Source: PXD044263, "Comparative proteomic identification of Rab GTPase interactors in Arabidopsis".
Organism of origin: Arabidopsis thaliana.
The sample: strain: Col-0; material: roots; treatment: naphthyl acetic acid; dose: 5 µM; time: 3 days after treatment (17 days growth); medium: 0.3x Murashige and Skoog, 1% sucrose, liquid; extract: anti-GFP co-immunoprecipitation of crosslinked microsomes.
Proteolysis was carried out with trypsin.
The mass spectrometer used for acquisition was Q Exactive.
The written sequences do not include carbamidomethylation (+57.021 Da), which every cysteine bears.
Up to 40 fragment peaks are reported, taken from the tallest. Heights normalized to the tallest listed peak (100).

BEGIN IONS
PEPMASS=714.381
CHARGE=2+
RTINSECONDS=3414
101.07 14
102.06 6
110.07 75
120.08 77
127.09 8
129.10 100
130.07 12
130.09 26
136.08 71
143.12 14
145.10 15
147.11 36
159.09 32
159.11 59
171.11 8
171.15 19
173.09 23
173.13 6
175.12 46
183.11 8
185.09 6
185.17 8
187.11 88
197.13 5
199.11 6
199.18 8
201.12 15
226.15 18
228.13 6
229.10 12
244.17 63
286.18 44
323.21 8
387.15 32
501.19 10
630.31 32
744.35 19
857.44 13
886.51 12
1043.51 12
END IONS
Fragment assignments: 147.11 (y1), 244.17 (y2), 630.31 (y6), 744.35 (y7), 857.44 (y8), 1043.51 (y9), 187.11 (b2), 286.18 (b3), 129.10 (y1-H2O), 130.09 (y1-NH3), 226.15 (y2-H2O), 159.11 (a2), 387.15 (int. PSSD), 159.09 (imm W)
Call: SVVVWLNPSSDPK (0.99)
PTMs: none; Elemental formula: C65H102N16O20; Calculated mass: 1426.7456 Da; Share of listed intensity explained: 54%; Bond coverage: 8 of 12; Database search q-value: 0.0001; Neutral mass: 1426.747 Da